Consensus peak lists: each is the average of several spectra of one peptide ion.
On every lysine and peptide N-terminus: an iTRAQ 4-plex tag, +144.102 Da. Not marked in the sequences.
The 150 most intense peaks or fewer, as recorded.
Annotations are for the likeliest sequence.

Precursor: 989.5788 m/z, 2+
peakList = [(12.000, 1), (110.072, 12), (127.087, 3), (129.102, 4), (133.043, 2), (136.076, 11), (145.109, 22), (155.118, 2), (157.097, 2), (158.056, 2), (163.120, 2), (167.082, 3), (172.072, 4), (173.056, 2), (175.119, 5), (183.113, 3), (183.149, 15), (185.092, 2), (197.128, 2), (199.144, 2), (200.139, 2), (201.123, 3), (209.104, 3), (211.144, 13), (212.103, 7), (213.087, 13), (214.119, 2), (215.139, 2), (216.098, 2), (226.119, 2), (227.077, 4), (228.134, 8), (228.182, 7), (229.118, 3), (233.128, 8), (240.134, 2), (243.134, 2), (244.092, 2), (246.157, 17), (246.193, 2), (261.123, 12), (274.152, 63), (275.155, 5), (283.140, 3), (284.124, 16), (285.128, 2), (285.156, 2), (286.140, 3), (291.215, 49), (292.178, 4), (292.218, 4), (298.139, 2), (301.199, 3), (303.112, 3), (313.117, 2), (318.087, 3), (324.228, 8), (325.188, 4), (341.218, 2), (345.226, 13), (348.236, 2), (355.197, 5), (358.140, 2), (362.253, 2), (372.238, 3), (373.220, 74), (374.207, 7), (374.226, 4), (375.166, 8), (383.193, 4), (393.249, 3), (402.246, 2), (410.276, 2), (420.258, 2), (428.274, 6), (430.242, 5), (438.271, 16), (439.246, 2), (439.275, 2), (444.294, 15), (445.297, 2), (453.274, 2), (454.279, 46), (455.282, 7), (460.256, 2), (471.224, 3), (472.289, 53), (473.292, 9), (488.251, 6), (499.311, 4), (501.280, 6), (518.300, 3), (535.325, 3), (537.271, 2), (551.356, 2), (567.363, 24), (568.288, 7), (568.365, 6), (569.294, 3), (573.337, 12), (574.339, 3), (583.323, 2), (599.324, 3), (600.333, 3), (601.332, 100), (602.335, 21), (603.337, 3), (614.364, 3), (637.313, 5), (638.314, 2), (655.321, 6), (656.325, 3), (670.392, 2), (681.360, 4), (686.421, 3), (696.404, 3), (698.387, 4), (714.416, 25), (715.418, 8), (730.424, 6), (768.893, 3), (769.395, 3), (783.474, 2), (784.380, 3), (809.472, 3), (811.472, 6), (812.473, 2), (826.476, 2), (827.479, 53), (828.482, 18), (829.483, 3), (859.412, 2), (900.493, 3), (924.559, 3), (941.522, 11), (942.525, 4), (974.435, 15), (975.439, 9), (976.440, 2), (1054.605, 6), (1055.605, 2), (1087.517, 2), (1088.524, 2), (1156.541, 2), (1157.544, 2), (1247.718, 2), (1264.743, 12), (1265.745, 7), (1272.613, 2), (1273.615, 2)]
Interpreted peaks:
291.22 → y1+ +K
454.28 → y2+ +Y
567.36 → y3+ +L
730.42 → y4+ +Y
827.48 → y5+ +P
941.52 → y6+ +N
1054.61 → y7+ +L
1264.74 → y9+ +PI
274.15 → b1+ +E
373.22 → b2+ +V
472.29 → b3+ +V
601.33 → b4+ +E
714.42 → b5+ +L
811.47 → b6+ +P
924.56 → b7+ +I
1247.72 → y9-NH3+
583.32 → b4-H2O+
696.40 → b5-H2O+
246.16 → a1+
345.23 → a2+
444.29 → a3+
573.34 → a4+
686.42 → a5+
783.47 → a6+
183.15 → internal-LP-CO
199.14 → internal-VV
200.14 → internal-LN-CO
201.12 → internal-VE-CO
211.14 → internal-LP
212.10 → internal-NP
215.14 → internal-EL-CO
228.13 → internal-LN
229.12 → internal-VE
233.13 → internal-PY-CO
243.13 → internal-EL
261.12 → internal-PY
324.23 → internal-LPI
325.19 → internal-LNP
341.22 → internal-ILN
374.21 → internal-PYL
375.17 → internal-NPY
438.27 → internal-PILN
453.27 → internal-ELPI
488.25 → internal-LNPY
535.33 → internal-PILNP
537.27 → internal-PYLY
698.39 → internal-PILNPY
136.08 → immonium Y
145.11 → tag ion
275.16 → b1+ 13C
292.22 → y1+ 13C
374.23 → b2+ 13C
439.28 → internal-PILN 13C
445.30 → a3+ 13C
455.28 → y2+ 13C
473.29 → b3+ 13C
568.37 → y3+ 13C
574.34 → a4+ 13C
602.34 → b4+ 13C
603.34 → b4+ 13C2
715.42 → b5+ 13C
812.47 → b6+ 13C
828.48 → y5+ 13C
829.48 → y5+ 13C2
942.53 → y6+ 13C
1055.61 → y7+ 13C
1265.75 → y9+ 13C
Call: EVVELPILNPYLYK
Assignment confidence: 0.99
Modified residues: only the fixed ones
Monoisotopic mass: 1977.1430 Da
Residues whose order the peaks leave open: none

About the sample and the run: Organism(s): Plasmodium falciparum. The technique used to fragment the peptides was HCD.